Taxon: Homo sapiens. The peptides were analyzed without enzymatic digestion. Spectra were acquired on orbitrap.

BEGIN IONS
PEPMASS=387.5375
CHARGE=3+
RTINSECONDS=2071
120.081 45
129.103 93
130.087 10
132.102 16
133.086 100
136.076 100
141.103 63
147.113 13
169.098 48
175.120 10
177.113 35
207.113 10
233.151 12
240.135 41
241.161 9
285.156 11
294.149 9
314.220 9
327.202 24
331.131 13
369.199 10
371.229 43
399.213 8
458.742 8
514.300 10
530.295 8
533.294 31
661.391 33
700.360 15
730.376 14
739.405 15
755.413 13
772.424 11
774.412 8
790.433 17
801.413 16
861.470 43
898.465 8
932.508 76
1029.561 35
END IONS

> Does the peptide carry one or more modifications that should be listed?
No, none to report.

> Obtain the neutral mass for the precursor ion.
Neutral mass = 3 × (m/z − 1.00728) = 1159.591 Da.

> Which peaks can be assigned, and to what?
132.10 (y1) | 233.15 (y2) | 240.14 (int. PAA) | 314.22 (int. KGK) | 533.29 (y5) | 661.39 (y6) | 772.42 (y7-H2O) | 790.43 (y7) | 861.47 (y8) | 932.51 (y9) | 1029.56 (y10)

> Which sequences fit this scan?
MPAAEKGKDTL
Reliability: very high, 99%
Alternatives: none

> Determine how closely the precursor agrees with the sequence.
Compared with the calculated m/z (387.5375), the error amounts to 0.0 ppm.

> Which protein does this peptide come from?
Transport and Golgi organization protein 1 homolog (MIA3, Q5JRA6), residues 507 to 517.

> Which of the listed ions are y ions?
y1, y2, y5, y6, y7, y8, y9 and y10.

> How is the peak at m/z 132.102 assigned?
At m/z 132.102 the ion is y1, which denotes the last residue (L), charge 1+.